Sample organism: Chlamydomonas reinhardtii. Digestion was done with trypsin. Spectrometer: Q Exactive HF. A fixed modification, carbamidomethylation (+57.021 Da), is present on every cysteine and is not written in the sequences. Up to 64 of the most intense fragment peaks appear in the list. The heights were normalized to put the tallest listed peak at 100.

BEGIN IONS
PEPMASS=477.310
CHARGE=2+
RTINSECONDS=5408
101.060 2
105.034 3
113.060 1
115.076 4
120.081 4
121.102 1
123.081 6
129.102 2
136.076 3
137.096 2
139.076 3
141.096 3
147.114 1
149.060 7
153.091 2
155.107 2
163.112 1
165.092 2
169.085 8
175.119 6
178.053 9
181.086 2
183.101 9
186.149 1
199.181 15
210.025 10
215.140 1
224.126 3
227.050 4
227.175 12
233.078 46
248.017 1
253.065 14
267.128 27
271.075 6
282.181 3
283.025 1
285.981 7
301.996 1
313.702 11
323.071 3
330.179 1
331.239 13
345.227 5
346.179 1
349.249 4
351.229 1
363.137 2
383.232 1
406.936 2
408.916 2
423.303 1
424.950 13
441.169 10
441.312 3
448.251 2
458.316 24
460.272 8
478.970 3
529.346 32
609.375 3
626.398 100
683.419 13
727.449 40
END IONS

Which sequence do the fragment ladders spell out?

The 2+ precursor at m/z 477.310 corresponds to a neutral mass of 952.605 Da.

The y ions, taken from the C-terminus, build up from water plus a proton (19.018):
y1 175.119: +156.101 = R
y3 345.227: +170.108 = a gap consistent with A + V, or G + L/I
y4 458.316: +113.089 = L/I
y5 529.346: +71.030 = A
y6 626.398: +97.052 = P
y7 727.449: +101.051 = T
From the last y ion to the whole peptide (MH+): 226.16 = maybe L/I + L/I

From these steps alone: <226.16>TPAL<170.108>R. Mass does not tell L from I, so L stands for either.

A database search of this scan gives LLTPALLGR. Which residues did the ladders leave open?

226.16 = LL (calculated 226.168)
170.108 = LG (calculated 170.106)
The peptide's calculated mass is 952.607 Da.

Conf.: 99%
Ions assigned: [(175.119, "y1"), (199.181, "a2"), (215.140, "internal LT"), (227.175, "b2"), (282.181, "internal PAL"), (313.702, "y6++"), (345.227, "y3"), (383.232, "internal LTPA"), (458.316, "y4"), (529.346, "y5"), (609.375, "y6-NH3"), (626.398, "y6"), (727.449, "y7")]